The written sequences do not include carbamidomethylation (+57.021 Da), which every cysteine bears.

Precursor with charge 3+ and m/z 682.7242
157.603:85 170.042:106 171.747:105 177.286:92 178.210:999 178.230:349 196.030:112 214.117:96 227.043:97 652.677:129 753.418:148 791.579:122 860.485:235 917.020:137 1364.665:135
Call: VNLTIARPGK[+114.0429]PQPGNTIR
Chance of being right: 0.60
Observed mass: 2045.151 Da
Marked peaks:
- b(2), 214.12
- y(13)++, 753.42
- y(15)++, 860.49
- y(16)++, 917.02

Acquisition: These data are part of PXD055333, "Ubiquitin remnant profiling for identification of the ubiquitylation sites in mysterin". Derived from Homo sapiens. Sample conditions: strain: HEK293T; material: cells; genotype: mysterin RING finger and RZ finger mutant (H4014N/H4509A) overexpression; extract: K-ε-GG ubiquitin remnant peptide enrichment. The proteins were cleaved with trypsin. Fragmentation was carried out by HCD, with Orbitrap Fusion Lumos as the instrument.